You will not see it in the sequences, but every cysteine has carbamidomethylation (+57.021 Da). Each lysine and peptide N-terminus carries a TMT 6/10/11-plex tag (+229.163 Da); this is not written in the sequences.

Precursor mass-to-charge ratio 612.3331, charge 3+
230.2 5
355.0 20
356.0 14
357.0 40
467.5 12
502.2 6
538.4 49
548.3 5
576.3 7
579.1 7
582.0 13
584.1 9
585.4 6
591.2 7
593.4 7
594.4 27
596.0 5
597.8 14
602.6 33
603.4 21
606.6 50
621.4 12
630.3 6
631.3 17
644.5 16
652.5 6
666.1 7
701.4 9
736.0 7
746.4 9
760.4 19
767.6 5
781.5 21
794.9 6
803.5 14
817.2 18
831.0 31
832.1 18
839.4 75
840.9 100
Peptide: NGTEEGLKNCVR (99%)
PTMs: only the fixed ones | Theoretical neutral mass: 1833.9773 Da | Precursor mass error: +0.1 ppm | Cleavages seen: 9 of 11 | Precursor neutral mass: 1833.977 Da | Order taken from the database: G2-T3, L7-K8
Fragment matches: 502.2 b3+, 538.4 y7++, 548.3 y4+, 602.6 y8++, 606.6 prec-H2O+++, 631.3 b4+, 644.5 b8++, 701.4 b9++, 746.4 y11++, 760.4 b5+, 781.5 b10++, 817.2 b6+, 831.0 b11++

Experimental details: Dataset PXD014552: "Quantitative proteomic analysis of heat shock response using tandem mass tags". The sample was taken from Saccharomyces cerevisiae. Sample details: run type: fraction series; method: TMT 2-plex, multinotch SPS-MS3, Orbitrap Fusion; fraction: super-fraction 11. Expect fragment mass errors of up to 0.5 m/z.